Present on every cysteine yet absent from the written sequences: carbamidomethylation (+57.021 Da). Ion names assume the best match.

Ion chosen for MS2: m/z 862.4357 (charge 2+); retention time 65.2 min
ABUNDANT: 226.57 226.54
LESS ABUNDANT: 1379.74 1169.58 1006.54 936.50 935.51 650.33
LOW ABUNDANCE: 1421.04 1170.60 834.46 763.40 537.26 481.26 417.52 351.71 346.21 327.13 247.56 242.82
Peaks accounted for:
* 650.33 = y6
* 763.40 = y7
* 834.46 = y8
* 935.51 = y9
* 1006.54 = y10
* 1169.58 = y11
* 1379.74 = y13
* 327.13 = b3-H2O
* 537.26 = b5-H2O
Putative peptide: EQSPLYATAIGTGPYR
Confidence: 0.90
Not ruled out: none
Elemental formula: C77H118N20O25
Calculated mass: 1722.8577 Da
Precursor error: -0.5 ppm
Share of listed intensity explained: 38%
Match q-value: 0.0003
Protein match: ABC-type dipeptide transport system, periplasmic component (Ferpe_2007, H9UEW1)
Protein positions: 243-258
Organism: Fervidobacterium pennivorans
Measured neutral mass: 1722.857 Da

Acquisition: Sample from Fervidobacterium pennivorans DSM 9078. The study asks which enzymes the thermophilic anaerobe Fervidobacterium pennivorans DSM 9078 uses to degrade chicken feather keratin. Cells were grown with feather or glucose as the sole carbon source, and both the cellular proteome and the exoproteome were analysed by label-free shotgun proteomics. Recorded for this sample: strain: DSM 9078; genome: CP003260. Proteins were proteolysed with trypsin. Instrument used: Orbitrap Exploris 480.